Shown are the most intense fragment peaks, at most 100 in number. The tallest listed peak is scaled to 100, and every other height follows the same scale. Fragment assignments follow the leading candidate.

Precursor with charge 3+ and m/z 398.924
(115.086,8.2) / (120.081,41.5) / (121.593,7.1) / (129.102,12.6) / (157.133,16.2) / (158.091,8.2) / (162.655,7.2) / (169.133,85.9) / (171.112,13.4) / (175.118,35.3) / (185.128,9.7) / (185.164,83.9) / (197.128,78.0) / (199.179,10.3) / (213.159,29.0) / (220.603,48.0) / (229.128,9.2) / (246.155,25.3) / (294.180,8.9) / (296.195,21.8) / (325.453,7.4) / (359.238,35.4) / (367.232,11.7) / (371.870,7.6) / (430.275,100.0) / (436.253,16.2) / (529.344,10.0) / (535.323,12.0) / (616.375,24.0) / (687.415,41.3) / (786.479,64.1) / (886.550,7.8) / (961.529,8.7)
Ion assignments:
y1 +R	175.118
y2 +A	246.155
y3 +L	359.238
y4 +A	430.275
y5 +V	529.344
y6 +S	616.375
y7 +A	687.415
y8 +V	786.479
b2 +VI	213.159
y1-NH3	158.091
y2-NH3	229.128
a2	185.164
internal AL-CO	157.133
internal PV-CO	169.133
internal VA	171.112
internal AL	185.128
internal PV	197.128
internal PVV	296.195
internal PVVA	367.232
Putative peptide: VIPVVASVALAR
How sure: 99%
Modified residues: none; Chemical formula: C55H99N15O14; Intensity explained: 78%; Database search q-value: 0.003; Measured neutral mass: 1193.750 Da

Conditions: Peptides were produced with trypsin as the protease.